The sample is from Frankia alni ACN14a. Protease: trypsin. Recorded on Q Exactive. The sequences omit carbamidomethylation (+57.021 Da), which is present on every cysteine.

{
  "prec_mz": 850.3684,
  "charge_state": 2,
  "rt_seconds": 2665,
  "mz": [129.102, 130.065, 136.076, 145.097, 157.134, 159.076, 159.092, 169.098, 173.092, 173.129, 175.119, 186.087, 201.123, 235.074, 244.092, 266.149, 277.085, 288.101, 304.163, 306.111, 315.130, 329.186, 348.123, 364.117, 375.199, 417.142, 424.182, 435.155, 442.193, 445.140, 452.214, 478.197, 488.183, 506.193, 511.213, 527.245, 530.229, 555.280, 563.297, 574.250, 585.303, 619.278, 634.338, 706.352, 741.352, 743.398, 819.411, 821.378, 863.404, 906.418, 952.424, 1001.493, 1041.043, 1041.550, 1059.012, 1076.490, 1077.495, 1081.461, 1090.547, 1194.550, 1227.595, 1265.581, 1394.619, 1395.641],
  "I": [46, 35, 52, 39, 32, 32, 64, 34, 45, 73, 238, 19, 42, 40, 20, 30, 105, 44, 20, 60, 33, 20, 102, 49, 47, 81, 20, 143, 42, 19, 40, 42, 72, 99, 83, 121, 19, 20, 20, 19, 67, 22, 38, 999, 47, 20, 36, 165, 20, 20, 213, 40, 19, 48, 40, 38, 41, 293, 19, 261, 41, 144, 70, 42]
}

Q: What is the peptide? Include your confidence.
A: ASM[+15.9949]EALEMDPSFAER
Match confidence: 99%

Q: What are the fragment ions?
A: 159.08 (b2); 175.12 (y1); 235.07 (internal SM[+15.9949]); 277.09 (internal M[+15.9949]E); 288.10 (b3-H2O); 304.16 (y2); 306.11 (b3); 348.12 (internal M[+15.9949]EA); 364.12 (internal SM[+15.9949]E); 375.20 (y3); 417.14 (b4-H2O); 435.16 (b4); 442.19 (b5-CH4SO); 478.20 (a5); 488.18 (b5-H2O); 506.19 (b5); 555.28 (b6-CH4SO); 619.28 (b6); 706.35 (y6); 821.38 (y7); 952.42 (y8); 1081.46 (y9); 1194.55 (y10); 1265.58 (y11); 1394.62 (y12)

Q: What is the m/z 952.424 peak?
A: Peak at m/z 952.424, assigned y8: the last 8 residues (MDPSFAER), charge 1+.

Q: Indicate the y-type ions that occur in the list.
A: y1, y2, y3, y6, y7, y8, y9, y10, y11 and y12.

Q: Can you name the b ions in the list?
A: b2, b3, b4, b5 and b6.

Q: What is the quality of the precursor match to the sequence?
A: The calculated m/z comes out at 850.3687, for an error of -0.4 ppm.